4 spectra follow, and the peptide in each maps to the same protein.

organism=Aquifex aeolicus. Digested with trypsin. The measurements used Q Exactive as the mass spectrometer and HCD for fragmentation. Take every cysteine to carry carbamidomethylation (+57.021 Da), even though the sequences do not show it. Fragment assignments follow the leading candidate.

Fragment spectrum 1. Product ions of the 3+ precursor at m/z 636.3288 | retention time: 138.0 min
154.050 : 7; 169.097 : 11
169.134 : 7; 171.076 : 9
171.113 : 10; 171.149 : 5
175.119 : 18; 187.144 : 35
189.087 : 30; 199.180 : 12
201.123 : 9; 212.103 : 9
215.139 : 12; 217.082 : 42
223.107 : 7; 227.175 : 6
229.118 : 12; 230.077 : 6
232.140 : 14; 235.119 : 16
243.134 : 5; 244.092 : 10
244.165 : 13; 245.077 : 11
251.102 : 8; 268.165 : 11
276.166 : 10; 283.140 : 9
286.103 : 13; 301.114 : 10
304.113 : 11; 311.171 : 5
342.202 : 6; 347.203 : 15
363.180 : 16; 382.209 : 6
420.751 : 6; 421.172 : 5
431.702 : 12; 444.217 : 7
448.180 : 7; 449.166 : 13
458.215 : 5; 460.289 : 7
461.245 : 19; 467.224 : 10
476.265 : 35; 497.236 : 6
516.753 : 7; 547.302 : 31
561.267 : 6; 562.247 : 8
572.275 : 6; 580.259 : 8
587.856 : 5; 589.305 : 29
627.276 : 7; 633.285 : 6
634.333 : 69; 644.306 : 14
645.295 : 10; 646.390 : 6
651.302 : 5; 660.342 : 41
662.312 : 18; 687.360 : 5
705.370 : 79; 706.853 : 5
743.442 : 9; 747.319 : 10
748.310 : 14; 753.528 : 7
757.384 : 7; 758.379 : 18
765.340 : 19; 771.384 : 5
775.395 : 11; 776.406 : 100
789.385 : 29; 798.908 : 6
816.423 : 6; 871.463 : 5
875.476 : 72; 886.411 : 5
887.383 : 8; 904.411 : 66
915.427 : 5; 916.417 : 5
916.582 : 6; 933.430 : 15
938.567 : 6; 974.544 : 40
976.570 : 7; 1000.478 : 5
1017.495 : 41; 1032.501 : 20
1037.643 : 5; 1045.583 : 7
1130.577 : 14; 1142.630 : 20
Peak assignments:
m/z 169.097: int PA
m/z 171.113: int AV
m/z 175.119: y1
m/z 189.087: a2
m/z 212.103: int NP
m/z 217.082: b2
m/z 223.107: int SY-CO
m/z 232.140: y2
m/z 251.102: int SY
m/z 268.165: int PAV
m/z 283.140: int ANP
m/z 286.103: b3-H2O
m/z 304.113: b3
m/z 363.180: y3
m/z 382.209: int NPAV
m/z 449.166: b4-H2O
m/z 476.265: y4
m/z 547.302: y5
m/z 562.247: b5-H2O
m/z 580.259: b5
m/z 633.285: b6-H2O
m/z 634.333: y6
m/z 651.302: b6
m/z 687.360: y7-H2O
m/z 705.370: y7
m/z 748.310: b7-NH3
m/z 765.340: b7
m/z 776.406: y8
m/z 875.476: y9
m/z 915.427: b9-H2O
m/z 933.430: b9
m/z 974.544: y10
m/z 1032.501: b10
m/z 1045.583: y11
m/z 1142.630: y12
Match: SESYLANPAVVAASAIMGR
Estimated confidence: 99%
Probable co-eluting peptide: TLNDAFIILDEAQNATR, 3+, precursor 635.66. Ions: b2 215.139, y2 276.166, y3 347.203, y4 461.245, y5 589.305, y6 660.342, b6 662.312, b7 775.395, y7 789.385, y8 904.411, y9 1017.495, y10 1130.577

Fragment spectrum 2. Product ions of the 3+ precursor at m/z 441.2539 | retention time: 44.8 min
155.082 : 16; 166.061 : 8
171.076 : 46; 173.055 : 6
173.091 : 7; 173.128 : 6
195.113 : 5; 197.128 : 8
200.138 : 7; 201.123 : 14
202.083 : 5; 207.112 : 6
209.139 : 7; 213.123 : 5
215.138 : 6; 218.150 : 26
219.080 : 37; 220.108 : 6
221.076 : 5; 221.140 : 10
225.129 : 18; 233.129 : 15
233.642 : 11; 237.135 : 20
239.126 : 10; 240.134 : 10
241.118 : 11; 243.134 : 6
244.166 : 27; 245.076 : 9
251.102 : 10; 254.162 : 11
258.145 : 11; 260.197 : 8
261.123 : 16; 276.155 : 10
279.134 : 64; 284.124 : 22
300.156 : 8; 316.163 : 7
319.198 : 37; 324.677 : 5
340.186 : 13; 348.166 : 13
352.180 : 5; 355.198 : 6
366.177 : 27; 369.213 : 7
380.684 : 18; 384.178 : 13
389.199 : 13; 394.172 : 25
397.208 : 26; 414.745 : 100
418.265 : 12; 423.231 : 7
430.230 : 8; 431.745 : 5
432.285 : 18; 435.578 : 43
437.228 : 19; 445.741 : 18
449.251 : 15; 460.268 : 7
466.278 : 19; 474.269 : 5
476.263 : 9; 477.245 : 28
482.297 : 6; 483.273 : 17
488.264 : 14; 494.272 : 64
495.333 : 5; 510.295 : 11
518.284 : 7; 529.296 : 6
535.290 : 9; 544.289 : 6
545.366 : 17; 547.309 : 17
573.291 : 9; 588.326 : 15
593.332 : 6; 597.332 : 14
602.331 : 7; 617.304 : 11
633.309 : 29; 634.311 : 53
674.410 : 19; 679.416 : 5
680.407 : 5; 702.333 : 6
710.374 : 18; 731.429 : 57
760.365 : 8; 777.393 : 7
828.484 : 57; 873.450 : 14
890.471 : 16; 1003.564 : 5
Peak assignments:
m/z 155.082: int PG
m/z 173.091: int TA
m/z 197.128: int IT-H2O
m/z 200.138: y2-H2O
m/z 201.123: y2-NH3
m/z 209.139: int VH-CO
m/z 215.138: int IT
m/z 218.150: y2
m/z 237.135: int VH
m/z 239.126: b4-NH3^2
m/z 240.134: b2-H2O
m/z 241.118: b2-NH3
m/z 243.134: int EL
m/z 258.145: b2
m/z 284.124: int PGE
m/z 300.156: int GEL
m/z 316.163: b6-NH3^2
m/z 319.198: y3
m/z 324.677: b6^2
m/z 340.186: b3-NH3
m/z 348.166: int EVH-H2O
m/z 366.177: int EVH
m/z 380.684: b7-NH3^2
m/z 389.199: b7^2
m/z 397.208: int PGEL
m/z 414.745: y8^2
m/z 432.285: y4
m/z 435.578: precursor-NH3^3
m/z 437.228: b8-NH3^2
m/z 445.741: b8^2
m/z 466.278: a4
m/z 474.269: y9-H2O^2
m/z 476.263: b4-H2O
m/z 477.245: b4-NH3
m/z 483.273: y9^2
m/z 494.272: b4
m/z 510.295: int PGELI
m/z 544.289: b10-NH3^2
m/z 545.366: y5
m/z 588.326: b11^2
m/z 597.332: y11^2
m/z 674.410: y6
m/z 731.429: y7
m/z 760.365: b7-NH3
m/z 777.393: b7
m/z 828.484: y8
m/z 873.450: b8-NH3
m/z 890.471: b8
m/z 1003.564: b9
Match: KEVHPGELITAK
Estimated confidence: 99%

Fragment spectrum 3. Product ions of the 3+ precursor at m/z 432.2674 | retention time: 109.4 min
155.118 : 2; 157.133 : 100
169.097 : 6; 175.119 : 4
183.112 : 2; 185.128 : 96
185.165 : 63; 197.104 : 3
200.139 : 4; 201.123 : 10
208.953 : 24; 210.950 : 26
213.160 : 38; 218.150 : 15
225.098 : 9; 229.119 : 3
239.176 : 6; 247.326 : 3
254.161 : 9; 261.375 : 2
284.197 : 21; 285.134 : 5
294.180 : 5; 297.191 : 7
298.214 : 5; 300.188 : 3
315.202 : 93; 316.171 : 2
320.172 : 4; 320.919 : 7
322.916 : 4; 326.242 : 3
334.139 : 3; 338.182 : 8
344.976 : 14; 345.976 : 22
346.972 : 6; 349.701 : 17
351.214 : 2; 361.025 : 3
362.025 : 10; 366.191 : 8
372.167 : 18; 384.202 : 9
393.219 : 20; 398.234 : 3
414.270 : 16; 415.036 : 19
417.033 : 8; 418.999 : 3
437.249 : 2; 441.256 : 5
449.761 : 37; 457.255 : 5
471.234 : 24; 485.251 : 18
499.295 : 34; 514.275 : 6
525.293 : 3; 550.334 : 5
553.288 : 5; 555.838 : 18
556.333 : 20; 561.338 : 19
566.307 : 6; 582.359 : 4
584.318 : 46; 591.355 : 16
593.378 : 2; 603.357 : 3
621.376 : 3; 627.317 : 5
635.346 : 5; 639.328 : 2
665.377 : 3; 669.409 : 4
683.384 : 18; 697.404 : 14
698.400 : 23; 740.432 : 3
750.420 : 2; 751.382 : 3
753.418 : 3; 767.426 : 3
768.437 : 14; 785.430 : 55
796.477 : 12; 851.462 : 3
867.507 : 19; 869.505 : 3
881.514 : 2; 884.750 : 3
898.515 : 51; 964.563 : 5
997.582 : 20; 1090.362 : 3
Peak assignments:
m/z 157.133: a2
m/z 169.097: int PA
m/z 185.128: b2
m/z 185.165: int LV-CO
m/z 197.104: int SH-CO
m/z 200.139: y2-H2O
m/z 201.123: y2-NH3
m/z 213.160: int LV
m/z 218.150: y2
m/z 225.098: int SH
m/z 284.197: int ALV
m/z 285.134: int HF
m/z 297.191: y3-H2O
m/z 298.214: b3
m/z 315.202: y3
m/z 320.172: int LSH-H2O
m/z 326.242: int LVL
m/z 338.182: int LSH
m/z 349.701: y6^2
m/z 372.167: int SHF
m/z 384.202: int HFV
m/z 393.219: y7^2
m/z 414.270: y4
m/z 437.249: int VLSH
m/z 449.761: y8^2
m/z 471.234: int SHFV
m/z 485.251: int LSHF
m/z 499.295: y9^2
m/z 555.838: y10^2
m/z 561.338: y5
m/z 591.355: y11^2
m/z 698.400: y6
m/z 767.426: y7-H2O
m/z 785.430: y7
m/z 898.515: y8
m/z 997.582: y9
Match: IALVLSHFVPAK
Estimated confidence: 99%

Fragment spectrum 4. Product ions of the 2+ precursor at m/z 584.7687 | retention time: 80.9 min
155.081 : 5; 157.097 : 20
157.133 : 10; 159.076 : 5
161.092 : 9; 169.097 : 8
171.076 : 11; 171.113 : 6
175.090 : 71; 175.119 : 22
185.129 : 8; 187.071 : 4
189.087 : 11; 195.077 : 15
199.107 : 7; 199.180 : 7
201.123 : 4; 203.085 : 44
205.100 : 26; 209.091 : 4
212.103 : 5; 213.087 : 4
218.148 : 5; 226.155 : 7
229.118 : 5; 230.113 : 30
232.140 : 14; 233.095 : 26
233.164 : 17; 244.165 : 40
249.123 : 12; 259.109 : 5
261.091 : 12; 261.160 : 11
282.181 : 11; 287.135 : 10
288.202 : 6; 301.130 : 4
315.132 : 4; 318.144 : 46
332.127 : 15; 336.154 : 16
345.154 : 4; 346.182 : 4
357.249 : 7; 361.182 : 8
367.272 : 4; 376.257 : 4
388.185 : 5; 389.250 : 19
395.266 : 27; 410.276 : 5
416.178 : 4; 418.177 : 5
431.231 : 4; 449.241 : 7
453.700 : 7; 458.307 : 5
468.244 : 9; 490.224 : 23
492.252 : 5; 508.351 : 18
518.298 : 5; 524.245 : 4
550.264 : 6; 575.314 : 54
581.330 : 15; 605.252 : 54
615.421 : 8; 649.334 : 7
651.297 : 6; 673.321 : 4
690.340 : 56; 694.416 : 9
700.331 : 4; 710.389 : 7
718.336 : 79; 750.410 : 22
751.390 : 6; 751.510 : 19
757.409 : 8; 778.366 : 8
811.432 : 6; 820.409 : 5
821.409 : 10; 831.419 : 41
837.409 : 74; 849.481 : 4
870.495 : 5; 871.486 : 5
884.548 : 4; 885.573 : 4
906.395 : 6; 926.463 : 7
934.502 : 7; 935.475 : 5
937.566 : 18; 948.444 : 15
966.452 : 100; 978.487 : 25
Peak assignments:
m/z 175.090: a2
m/z 175.119: y1
m/z 203.085: b2
m/z 288.202: y2
m/z 332.127: b3
m/z 389.250: y3
m/z 518.298: y4
m/z 575.314: y5
m/z 673.321: y6-NH3
m/z 690.340: y6
m/z 837.409: y7
m/z 948.444: y8-H2O
m/z 966.452: y8
Match: AMEFDGETIR
Estimated confidence: 99%
Probable co-eluting peptide: STFLIDEEGR, 2+, precursor 583.79. Ions: b2 189.087, y2 232.140, b3 336.154, y3 361.182, b4 449.241, y4 490.224, y5 605.252, y6 718.336, y7 831.419, y8 978.487

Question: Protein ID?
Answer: 3-isopropylmalate dehydratase large subunit (leuC, O67078).

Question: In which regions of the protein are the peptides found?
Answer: KEVHPGELITAK (17-28), IALVLSHFVPAK (60-71), AMEFDGETIR (194-203), SESYLANPAVVAASAIMGR (398-416).

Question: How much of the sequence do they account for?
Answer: 53 of the 432 residues, or 12%.